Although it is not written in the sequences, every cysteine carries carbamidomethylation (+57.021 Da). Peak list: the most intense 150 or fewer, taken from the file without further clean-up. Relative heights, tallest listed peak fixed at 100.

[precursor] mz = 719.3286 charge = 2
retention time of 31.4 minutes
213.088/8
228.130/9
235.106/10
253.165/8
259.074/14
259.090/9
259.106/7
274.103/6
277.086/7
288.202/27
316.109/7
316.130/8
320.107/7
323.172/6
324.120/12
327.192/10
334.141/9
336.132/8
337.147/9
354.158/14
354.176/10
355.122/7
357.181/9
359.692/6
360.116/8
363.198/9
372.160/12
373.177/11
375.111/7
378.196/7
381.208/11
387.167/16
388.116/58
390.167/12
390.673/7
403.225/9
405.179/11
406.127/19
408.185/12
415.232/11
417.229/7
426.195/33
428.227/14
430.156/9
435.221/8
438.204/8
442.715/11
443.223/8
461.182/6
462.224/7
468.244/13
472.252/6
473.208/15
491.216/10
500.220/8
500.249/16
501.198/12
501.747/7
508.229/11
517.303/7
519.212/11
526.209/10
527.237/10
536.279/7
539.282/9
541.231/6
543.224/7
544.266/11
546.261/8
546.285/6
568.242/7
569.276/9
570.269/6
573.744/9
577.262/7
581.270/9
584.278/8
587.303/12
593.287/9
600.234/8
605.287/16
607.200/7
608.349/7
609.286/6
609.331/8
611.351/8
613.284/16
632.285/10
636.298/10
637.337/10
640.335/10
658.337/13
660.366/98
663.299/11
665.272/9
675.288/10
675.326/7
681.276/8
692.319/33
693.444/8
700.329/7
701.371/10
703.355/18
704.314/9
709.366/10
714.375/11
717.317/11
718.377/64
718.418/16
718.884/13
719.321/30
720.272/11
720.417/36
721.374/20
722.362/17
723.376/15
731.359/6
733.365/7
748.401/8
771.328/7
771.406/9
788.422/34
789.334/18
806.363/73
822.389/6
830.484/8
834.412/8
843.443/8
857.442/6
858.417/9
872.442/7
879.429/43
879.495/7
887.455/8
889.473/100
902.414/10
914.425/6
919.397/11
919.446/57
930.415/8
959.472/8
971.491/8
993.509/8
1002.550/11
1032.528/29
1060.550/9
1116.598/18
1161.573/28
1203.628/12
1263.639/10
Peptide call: EM[+15.9949]ELLNSSDDIR 99%
Mods: oxidation on M2
Formula: C57H96N16O25S
Calculated monoisotopic mass: 1436.6453 Da
Share of listed intensity explained: 24%
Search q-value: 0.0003
Fragment annotation: 213.088 [b2-64], 259.074 [b2-18], 277.086 [b2], 288.202 [y2], 372.160 [M[+15.9949]EL-18 internal], 388.116 [b3-18], 390.167 [M[+15.9949]EL internal], 403.225 [y3], 406.127 [b3], 491.216 [a4], 500.249 [y4-18], 501.198 [b4-18], 519.212 [b4], 605.287 [y5], 675.288 [y6-17], 692.319 [y6], 789.334 [y7-17], 806.363 [y7], 902.414 [y8-17], 919.446 [y8], 1032.528 [y9], 1161.573 [y10]

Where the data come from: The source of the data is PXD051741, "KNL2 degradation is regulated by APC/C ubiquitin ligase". Material from Arabidopsis thaliana was analysed. Conditions of this sample: extract: IgG bead affinity purification, in-gel tryptic digest. The proteins underwent trypsin digestion. For these measurements the instrument was maXis.